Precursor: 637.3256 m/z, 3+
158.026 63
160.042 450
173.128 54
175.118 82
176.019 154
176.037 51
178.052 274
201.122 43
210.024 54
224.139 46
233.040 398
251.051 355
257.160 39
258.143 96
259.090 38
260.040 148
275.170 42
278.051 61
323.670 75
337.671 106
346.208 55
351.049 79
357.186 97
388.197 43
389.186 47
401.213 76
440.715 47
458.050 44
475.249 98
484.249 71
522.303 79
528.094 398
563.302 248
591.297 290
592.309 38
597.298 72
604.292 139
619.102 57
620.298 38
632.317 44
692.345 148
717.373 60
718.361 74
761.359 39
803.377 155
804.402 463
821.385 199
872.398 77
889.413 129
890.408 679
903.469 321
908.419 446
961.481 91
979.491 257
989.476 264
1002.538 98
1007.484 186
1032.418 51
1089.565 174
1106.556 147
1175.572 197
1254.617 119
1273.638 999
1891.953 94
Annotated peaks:
173.128,int SI-CO
201.122,int SI
257.160,y2-H2O
258.143,y2-NH3
259.090,int EE
275.170,y2
337.671,b6-H2O²⁺
346.208,y3
357.186,b3
475.249,y4
563.302,a5
591.297,b5
597.298,b11²⁺
604.292,y5
692.345,b6
717.373,y6
718.361,b13²⁺
803.377,b7-H2O
804.402,y7
821.385,b7
890.408,b8-H2O
903.469,y8
908.419,b8
979.491,a9
989.476,b9-H2O
1002.538,y9
1007.484,b9
1089.565,y10
1106.556,b10
1175.572,b11-H2O
Ranked matches:
1) AREPHTESVVSIEEAQK - 0.99
PTMs: none | Molecular formula: C80H132N24O30 | Calculated mass: 1908.9541 Da | Precursor mass error: +0.4 ppm | Bonds covered: 12 of 16 | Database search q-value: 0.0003 | Protein: Probable ATP-dependent RNA helicase DDX10 (Ddx10, Q80Y44) | Residues whose order the peaks leave open: A1-E3, P4-H5, Q16-K17

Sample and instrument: Taxon: Mus musculus. Sample details: strain: EGFP-SSC cell line; material: spermatogonial stem cell lysate; treatment: H3S10ph peptide bait; time: 48 h differentiation co-culture; extract: biotin-streptavidin peptide pull-down, on-bead digest. Cleavage enzyme: trypsin. The instrument in this experiment was Orbitrap Fusion Lumos. The peak lists were processed by MaxQuant, which moves fragments of known charge to their 1+ m/z.